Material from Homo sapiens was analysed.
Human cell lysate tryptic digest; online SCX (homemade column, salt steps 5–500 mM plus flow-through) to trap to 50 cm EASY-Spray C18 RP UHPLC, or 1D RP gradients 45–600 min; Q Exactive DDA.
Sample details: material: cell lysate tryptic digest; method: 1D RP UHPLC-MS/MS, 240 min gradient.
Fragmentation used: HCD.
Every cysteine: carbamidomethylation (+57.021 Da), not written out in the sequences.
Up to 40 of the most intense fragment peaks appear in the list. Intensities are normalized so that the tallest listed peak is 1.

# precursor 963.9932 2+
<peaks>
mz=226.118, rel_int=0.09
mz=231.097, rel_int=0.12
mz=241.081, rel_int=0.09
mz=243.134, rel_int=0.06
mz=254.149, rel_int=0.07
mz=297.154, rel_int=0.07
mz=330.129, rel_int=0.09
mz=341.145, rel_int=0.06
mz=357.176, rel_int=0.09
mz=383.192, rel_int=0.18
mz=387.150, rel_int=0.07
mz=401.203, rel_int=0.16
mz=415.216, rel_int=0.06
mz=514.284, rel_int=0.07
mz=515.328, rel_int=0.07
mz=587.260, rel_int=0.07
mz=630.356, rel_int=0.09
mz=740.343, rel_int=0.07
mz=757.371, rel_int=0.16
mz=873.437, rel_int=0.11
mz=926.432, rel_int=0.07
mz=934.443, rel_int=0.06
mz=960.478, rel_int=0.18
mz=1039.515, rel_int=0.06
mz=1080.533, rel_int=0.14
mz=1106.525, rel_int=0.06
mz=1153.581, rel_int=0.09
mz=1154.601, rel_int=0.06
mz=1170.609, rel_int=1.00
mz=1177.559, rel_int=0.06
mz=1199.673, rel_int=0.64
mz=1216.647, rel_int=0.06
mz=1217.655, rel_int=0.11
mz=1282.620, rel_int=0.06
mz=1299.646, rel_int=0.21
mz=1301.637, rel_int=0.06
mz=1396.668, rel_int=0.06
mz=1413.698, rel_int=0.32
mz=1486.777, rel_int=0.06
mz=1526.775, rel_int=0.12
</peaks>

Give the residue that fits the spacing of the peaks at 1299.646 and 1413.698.
Gap 114.052: asparagine (N), residue mass 114.043.

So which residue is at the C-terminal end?
L/I = leucine or isoleucine.

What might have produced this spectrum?
AVTELNEPLSNEDRNLL
Certainty: 99%
Competing matches: n/a

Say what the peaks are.
515.328,y_4
630.356,y_5
873.437,y_7
960.478,y_8
1170.609,y_10
1299.646,y_11
1413.698,y_12
1526.775,y_13
401.203,b_4
514.284,b_5
757.371,b_7
1153.581,y_10-17
1282.620,y_11-17
1396.668,y_12-17
254.149,b_3-18
383.192,b_4-18
740.343,b_7-17
231.097,int(TE)
243.134,int(EL)
341.145,int(NEP)
357.176,int(ELN)

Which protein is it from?
14-3-3 protein eta (YWHAH, Q04917), residues 29 to 45.